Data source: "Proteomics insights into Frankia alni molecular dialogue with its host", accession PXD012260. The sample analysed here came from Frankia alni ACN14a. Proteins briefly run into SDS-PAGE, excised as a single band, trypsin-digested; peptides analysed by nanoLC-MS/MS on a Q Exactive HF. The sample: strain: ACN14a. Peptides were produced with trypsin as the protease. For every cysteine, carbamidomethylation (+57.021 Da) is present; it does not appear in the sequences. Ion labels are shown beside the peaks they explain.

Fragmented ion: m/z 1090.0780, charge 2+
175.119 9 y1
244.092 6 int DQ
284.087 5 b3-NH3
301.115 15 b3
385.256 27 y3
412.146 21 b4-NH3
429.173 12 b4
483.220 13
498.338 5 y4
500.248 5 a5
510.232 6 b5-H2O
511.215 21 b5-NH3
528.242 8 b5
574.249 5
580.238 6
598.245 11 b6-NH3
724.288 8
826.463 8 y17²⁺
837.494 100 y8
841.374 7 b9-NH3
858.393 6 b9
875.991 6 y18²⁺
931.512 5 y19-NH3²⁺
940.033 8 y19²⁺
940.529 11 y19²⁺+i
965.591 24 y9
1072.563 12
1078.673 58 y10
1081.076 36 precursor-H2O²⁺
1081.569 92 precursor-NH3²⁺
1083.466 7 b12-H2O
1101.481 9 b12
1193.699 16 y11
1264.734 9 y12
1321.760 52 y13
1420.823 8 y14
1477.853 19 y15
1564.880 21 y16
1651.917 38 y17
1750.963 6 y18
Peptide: QGDQVSSGVGADIKPGNALPLR - very strong, 99%
Modified residues: none; Formula: C92H155N29O32; Monoisotopic mass: 2178.1393 Da; Precursor mass error: +1.0 ppm; Bonds covered: 15 of 21; Order not fixed by the main ion series: Q1-D3, P15-A18, P20-L21